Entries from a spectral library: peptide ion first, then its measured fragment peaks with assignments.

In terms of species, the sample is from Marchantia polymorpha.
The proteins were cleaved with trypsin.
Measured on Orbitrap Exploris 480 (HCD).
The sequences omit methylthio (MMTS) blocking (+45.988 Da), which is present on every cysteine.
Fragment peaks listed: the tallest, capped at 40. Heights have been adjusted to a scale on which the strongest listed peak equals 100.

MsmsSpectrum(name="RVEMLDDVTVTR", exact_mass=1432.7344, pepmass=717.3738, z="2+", msms=[(157.108, 10, "y1-H2O"), (158.092, 6, "y1-NH3"), (169.133, 5), (175.119, 38, "y1"), (201.123, 5, "internal VT"), (211.155, 9), (259.140, 17, "y2-NH3"), (276.166, 5, "y2"), (358.208, 5, "y3-NH3"), (385.219, 12, "b3"), (521.255, 5, "b9-H2O 2+"), (530.260, 7, "b9 2+"), (575.350, 59, "y5"), (629.343, 5, "b5"), (690.377, 33, "y6"), (695.361, 18), (699.853, 5), (708.368, 13, "parent-H2O 2+"), (708.860, 100, "parent-NH3 2+"), (727.342, 7, "b6-NH3"), (744.369, 36, "b6"), (787.410, 4), (805.405, 11, "y7"), (842.367, 11, "b7-NH3"), (859.396, 66, "b7"), (918.488, 9, "y8"), (958.465, 13, "b8"), (973.505, 4), (1015.491, 4), (1041.500, 11, "b9-H2O"), (1049.527, 16, "y9"), (1059.512, 13, "b9"), (1130.587, 8, "a10"), (1158.581, 11, "b10"), (1178.568, 14, "y10"), (1215.609, 4), (1231.633, 6, "a11"), (1259.629, 9, "b11"), (1277.639, 20, "y11"), (1374.693, 9)])
How sure: near certain